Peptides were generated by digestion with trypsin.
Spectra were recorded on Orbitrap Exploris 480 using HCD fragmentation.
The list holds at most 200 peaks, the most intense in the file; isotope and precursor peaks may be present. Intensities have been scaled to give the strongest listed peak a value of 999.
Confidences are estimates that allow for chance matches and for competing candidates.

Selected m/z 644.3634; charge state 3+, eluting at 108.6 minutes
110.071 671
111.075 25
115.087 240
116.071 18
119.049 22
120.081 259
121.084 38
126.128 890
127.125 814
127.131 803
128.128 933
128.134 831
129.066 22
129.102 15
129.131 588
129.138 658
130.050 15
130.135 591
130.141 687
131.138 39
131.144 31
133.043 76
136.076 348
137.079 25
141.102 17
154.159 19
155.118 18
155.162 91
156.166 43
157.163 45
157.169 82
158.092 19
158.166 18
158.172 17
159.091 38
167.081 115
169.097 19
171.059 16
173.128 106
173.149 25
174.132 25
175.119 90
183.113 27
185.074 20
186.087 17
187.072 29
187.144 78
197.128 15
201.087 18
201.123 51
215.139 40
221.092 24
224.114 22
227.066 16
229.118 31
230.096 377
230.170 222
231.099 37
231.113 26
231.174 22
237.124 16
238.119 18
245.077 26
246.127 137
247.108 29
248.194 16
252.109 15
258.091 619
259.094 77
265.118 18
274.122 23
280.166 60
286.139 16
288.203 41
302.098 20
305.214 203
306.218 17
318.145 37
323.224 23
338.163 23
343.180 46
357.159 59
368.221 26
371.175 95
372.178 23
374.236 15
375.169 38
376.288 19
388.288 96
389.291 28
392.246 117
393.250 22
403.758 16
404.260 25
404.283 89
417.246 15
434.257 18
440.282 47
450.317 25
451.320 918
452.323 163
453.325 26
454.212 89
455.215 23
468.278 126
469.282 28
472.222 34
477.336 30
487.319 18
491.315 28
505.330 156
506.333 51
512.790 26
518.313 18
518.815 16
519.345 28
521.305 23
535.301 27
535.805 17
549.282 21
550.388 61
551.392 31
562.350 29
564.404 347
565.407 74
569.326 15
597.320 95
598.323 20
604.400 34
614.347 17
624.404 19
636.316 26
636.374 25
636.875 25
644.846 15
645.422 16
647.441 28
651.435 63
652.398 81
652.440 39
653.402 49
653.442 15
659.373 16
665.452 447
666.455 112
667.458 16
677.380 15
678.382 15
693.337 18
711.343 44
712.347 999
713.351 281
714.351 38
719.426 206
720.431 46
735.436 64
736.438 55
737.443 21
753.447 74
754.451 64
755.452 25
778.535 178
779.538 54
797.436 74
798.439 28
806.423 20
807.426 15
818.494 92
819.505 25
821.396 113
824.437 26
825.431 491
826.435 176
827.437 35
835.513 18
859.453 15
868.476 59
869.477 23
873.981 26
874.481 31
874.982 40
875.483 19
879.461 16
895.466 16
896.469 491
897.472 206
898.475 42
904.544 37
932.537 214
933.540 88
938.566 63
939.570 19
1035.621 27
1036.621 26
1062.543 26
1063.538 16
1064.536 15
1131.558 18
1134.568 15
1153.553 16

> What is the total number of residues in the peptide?
Its length is 11 residues.

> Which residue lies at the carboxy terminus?
Lysine [K].

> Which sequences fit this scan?
(tmtpro)-YEDLAPC(cam)ITLK(tmtpro) [confident]

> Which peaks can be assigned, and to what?
y1 (451.320), y2 (564.404), y3 (665.452), y4 (778.535), y5 (938.566), y6 (1035.621), y6 2+ (518.313), b1 (468.278), b2 (597.320), b3 (712.347), b4 (825.431), b5 (896.469), b7 (1153.553), y3-H2O (647.441), y9-NH3 2+ (659.373), a1 (440.282), a2 (569.326), a4 (797.436), a5 (868.476), int AP-CO (141.102), int AP (169.097), int IT-CO (187.144), int IT-H2O (197.128), int DL-CO (201.123), int IT (215.139), int ED-H2O (227.066), int DL (229.118), int PC(cam)-CO (230.096), int ED (245.077), int C(cam)I-CO (246.127), int PC(cam) (258.091), int C(cam)I (274.122), int C(cam)IT-H2O (357.159), int PC(cam)I (371.175), int C(cam)IT (375.169), int PC(cam)IT (472.222), immonium C(cam) (133.043), immonium Y (136.076), tag ion (305.214), reporter ion (126.128), reporter ion (127.125), reporter ion (127.131), reporter ion (128.128), reporter ion (128.134), reporter ion (129.131), reporter ion (129.138), reporter ion (130.135), reporter ion (130.141), reporter ion (131.138), reporter ion (131.144), immonium Y isotope (137.079), int PC(cam)-CO isotope (231.099), int PC(cam) isotope (259.094), tag ion isotope (306.218), int PC(cam)I isotope (372.178), y1 isotope (452.323), y1 2nd isotope (453.325), b1 isotope (469.282), y6 2+ isotope (518.815), y2 isotope (565.407), b2 isotope (598.323), y3 isotope (666.455), y3 2nd isotope (667.458), b3 isotope (713.351), b3 2nd isotope (714.351), y4 isotope (779.538), a4 isotope (798.439), b4 isotope (826.435), b4 2nd isotope (827.437), a5 isotope (869.477), b5 isotope (897.472), b5 2nd isotope (898.475), y5 isotope (939.570), y6 isotope (1036.621)

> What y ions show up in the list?
y1, y2, y3, y4, y5 and y6.